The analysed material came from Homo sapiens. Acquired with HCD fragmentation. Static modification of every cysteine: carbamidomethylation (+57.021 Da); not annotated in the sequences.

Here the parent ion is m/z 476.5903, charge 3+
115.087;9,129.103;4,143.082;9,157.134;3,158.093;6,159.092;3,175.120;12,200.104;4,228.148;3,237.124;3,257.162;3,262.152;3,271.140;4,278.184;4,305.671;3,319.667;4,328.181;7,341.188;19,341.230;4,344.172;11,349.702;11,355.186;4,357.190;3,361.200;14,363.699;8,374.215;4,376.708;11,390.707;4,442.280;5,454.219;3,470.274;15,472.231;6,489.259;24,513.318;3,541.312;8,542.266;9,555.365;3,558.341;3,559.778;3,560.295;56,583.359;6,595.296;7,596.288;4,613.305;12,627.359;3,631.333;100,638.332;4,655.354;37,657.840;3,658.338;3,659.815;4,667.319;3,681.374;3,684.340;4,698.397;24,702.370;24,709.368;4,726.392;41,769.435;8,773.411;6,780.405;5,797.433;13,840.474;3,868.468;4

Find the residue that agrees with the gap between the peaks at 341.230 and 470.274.
A residue mass of 129.043, that of glutamate (E), matches the observed gap of 129.044.

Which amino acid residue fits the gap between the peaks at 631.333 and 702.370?
The two peaks differ by 71.037; this matches alanine (A), residue mass 71.037.

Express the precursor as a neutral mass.
Take the m/z, subtract 1.00728, multiply what remains by 3, and you get 1426.749 Da.

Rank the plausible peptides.
ALREANAAAAQWR (near certain)

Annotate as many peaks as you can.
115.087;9 [AA-CO internal],129.103;4 [none],143.082;9 [AA internal],157.134;3 [a2],158.093;6 [y1-NH3],159.092;3 [imm(W)],175.120;12 [y1],200.104;4 [AQ internal],228.148;3 [none],237.124;3 [none],257.162;3 [none],262.152;3 [b5-H2O++],271.140;4 [AAQ internal],278.184;4 [none],305.671;3 [none],319.667;4 [b6-NH3++],328.181;7 [b6++],341.188;19 [none],341.230;4 [b3],344.172;11 [y2-NH3],349.702;11 [none],355.186;4 [b7-NH3++],357.190;3 [REA internal],361.200;14 [y2],363.699;8 [b7++],374.215;4 [none],376.708;11 [none],390.707;4 [b8-NH3++],442.280;5 [a4],454.219;3 [none],470.274;15 [b4],472.231;6 [y3-NH3],489.259;24 [y3],513.318;3 [a5],541.312;8 [b5],542.266;9 [none],555.365;3 [none],558.341;3 [none],559.778;3 [none],560.295;56 [y4],583.359;6 [none],595.296;7 [none],596.288;4 [none],613.305;12 [none],627.359;3 [a6],631.333;100 [y5],638.332;4 [b6-NH3],655.354;37 [b6],657.840;3 [none],658.338;3 [none],659.815;4 [none],667.319;3 [none],681.374;3 [none],684.340;4 [none],698.397;24 [a7],702.370;24 [y6],709.368;4 [b7-NH3],726.392;41 [b7],769.435;8 [a8],773.411;6 [y7],780.405;5 [b8-NH3],797.433;13 [b8],840.474;3 [a9],868.468;4 [b9]

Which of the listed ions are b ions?
b3, b4, b5, b6, b7, b8 and b9.